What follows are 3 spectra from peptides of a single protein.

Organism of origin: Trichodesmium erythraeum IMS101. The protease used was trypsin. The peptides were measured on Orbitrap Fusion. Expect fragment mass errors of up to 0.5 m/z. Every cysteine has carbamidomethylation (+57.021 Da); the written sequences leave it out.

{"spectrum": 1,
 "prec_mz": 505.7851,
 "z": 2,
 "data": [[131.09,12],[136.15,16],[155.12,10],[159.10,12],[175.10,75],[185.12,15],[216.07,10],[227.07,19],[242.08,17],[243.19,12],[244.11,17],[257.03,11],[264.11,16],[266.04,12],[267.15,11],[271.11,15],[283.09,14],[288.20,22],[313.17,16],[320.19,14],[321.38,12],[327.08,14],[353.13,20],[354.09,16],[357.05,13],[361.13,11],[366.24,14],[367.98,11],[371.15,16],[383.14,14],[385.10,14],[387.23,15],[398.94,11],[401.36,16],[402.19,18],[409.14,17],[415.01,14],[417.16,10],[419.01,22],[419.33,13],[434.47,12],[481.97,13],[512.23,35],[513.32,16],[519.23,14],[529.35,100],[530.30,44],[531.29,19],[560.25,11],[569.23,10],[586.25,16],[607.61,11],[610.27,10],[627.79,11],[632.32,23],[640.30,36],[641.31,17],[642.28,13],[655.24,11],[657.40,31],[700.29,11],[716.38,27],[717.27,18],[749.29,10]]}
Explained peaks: y1 at 175.10; y2 at 288.20; y3 at 401.36; y4 at 529.35; y4 M+1 at 530.30; b5 at 610.27; y5 at 657.40
Best candidate: (pyro)-QELQQLLR, high

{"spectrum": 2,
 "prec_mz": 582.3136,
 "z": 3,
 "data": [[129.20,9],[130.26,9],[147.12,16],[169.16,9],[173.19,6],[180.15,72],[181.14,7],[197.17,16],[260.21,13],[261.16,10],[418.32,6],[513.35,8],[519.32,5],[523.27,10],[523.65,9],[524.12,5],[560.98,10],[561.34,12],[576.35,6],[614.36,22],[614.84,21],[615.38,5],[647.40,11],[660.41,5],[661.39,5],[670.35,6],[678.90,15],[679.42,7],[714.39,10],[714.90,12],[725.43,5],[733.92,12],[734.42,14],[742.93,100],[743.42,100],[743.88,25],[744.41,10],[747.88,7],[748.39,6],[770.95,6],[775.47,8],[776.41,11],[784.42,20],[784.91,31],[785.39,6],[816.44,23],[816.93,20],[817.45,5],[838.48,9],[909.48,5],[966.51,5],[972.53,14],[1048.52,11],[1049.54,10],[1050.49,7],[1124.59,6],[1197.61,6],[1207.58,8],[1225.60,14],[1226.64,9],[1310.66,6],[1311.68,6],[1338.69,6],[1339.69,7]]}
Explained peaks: y1-18 at 129.20; y1 at 147.12; y2 at 260.21; y4 at 418.32; y5 at 519.32; y12^2+ at 614.84; y7 at 647.40; y13^2+ at 678.90; y14^2+ at 714.39; y15-18^2+ at 733.92; y15^2+ at 742.93; y8 at 776.41; y16^2+ at 816.44; y10 at 972.53; b13-17 at 1310.66; b13-17 M+1 at 1311.68; y13-18 at 1338.69; y13-17 at 1339.69
Best candidate: LM(ox)GAEVRPVEAGTGTLK, high

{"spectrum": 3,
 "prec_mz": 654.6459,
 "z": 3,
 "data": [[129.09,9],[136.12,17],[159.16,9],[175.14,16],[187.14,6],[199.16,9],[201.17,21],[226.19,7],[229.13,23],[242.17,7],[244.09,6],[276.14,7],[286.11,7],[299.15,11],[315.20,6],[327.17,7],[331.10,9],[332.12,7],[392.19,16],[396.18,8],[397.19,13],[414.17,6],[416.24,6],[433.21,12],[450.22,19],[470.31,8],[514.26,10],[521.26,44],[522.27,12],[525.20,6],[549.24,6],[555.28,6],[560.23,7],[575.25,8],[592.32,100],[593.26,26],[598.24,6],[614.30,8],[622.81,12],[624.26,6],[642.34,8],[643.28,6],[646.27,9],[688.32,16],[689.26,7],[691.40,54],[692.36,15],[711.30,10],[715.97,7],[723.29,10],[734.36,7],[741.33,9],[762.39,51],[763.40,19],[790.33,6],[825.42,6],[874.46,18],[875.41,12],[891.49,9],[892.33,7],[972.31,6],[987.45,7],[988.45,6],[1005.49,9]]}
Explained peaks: imm. Y at 136.12; y1 at 175.14; a2 at 201.17; b2 at 229.13; y2-17 at 286.11; b3 at 392.19; y3-17 at 433.21; y3 at 450.22; b8-18^2+ at 470.31; y4 at 521.26; y4 M+1 at 522.27; b4 at 555.28; y5-17 at 575.25; y5 at 592.32; y5 M+1 at 593.26; a5 at 614.30; b5-18 at 624.26; b5 at 642.34; y6 at 691.40; y6 M+1 at 692.36; b6-18 at 723.29; b6 at 741.33; y7 at 762.39; y7 M+1 at 763.40; y8-17 at 874.46; y8-17 M+1 at 875.41; y8 at 891.49; y8 M+1 at 892.33; y9 at 1005.49
Best candidate: VEYYSVTDNEAVAAFQR, high

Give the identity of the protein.
Tryptophan synthase beta chain (trpB, Q118P8).

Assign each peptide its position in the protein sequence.
QELQQLLR (54-61), LMGAEVRPVEAGTGTLK (168-184), VEYYSVTDNEAVAAFQR (339-355).

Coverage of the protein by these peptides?
Coverage 10% (42/409 residues).